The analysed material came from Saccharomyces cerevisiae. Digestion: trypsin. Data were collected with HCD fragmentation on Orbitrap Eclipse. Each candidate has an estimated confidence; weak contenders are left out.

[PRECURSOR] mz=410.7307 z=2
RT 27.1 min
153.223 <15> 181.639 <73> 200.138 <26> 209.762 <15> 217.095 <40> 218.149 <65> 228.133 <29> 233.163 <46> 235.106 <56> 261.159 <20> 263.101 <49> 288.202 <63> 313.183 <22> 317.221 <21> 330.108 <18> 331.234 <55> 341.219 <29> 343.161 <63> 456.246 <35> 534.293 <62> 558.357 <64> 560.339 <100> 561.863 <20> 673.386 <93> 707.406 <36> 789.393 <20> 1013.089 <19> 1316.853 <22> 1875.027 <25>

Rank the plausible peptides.
FDVQLAK
How sure: 98%

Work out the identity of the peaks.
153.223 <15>[n/a] 181.639 <73>[n/a] 200.138 <26>[y2-H2O] 209.762 <15>[n/a] 217.095 <40>[n/a] 218.149 <65>[y2] 228.133 <29>[n/a] 233.163 <46>[n/a] 235.106 <56>[a2] 261.159 <20>[n/a] 263.101 <49>[b2] 288.202 <63>[n/a] 313.183 <22>[int QLA] 317.221 <21>[n/a] 330.108 <18>[n/a] 331.234 <55>[y3] 341.219 <29>[int VQL] 343.161 <63>[int DVQ] 456.246 <35>[int DVQL] 534.293 <62>[n/a] 558.357 <64>[y5] 560.339 <100>[n/a] 561.863 <20>[n/a] 673.386 <93>[y6] 707.406 <36>[n/a] 789.393 <20>[n/a] 1013.089 <19>[n/a] 1316.853 <22>[n/a] 1875.027 <25>[n/a]

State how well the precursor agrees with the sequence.
Expected m/z 410.7318; deviation -2.7 ppm.

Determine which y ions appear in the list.
y2, y3, y5 and y6.

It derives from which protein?
SEC14 cytosolic factor (SEC14, P24280), residues 67 to 73.